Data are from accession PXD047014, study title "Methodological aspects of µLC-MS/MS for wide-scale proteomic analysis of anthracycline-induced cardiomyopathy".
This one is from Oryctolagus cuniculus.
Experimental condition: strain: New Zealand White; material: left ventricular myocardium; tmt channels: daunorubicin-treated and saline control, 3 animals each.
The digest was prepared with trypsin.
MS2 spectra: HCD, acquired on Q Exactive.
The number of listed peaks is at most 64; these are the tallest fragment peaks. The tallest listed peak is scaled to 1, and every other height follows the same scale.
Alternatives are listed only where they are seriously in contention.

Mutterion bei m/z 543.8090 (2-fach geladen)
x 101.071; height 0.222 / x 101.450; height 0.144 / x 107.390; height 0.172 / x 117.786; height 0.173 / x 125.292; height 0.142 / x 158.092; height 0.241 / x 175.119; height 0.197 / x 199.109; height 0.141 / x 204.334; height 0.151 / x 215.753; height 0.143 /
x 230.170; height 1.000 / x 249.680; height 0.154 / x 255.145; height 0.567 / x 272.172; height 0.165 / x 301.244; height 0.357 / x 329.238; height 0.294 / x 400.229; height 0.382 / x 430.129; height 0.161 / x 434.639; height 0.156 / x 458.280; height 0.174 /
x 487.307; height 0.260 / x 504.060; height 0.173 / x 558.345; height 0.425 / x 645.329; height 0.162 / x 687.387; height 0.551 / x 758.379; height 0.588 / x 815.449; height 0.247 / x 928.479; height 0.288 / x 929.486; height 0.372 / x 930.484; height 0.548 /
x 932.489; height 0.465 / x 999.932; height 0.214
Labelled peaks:
175.119  y1 +R
272.172  y2 +P
400.229  y3 +Q
758.379  y7
329.238  b1 +(tmt)-V
487.307  b3 +AS
558.345  b4 +A
687.387  b5 +E
815.449  b6 +Q
158.092  y1-NH3
255.145  y2-NH3
301.244  a1
101.071  Q immonium
230.170  intact tag
Shortlist:
1. (tmt)-VASAEQPR (high, 99%)
Mods: a TMT 6/10/11-plex tag on the N-terminus | Monoisotopic mass: 1085.6032 Da | Bonds covered: 6 of 7 | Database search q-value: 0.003 | Protein's organism: Oryctolagus cuniculus | Observed mass: 1085.603 Da | Order taken from the database: A2-S3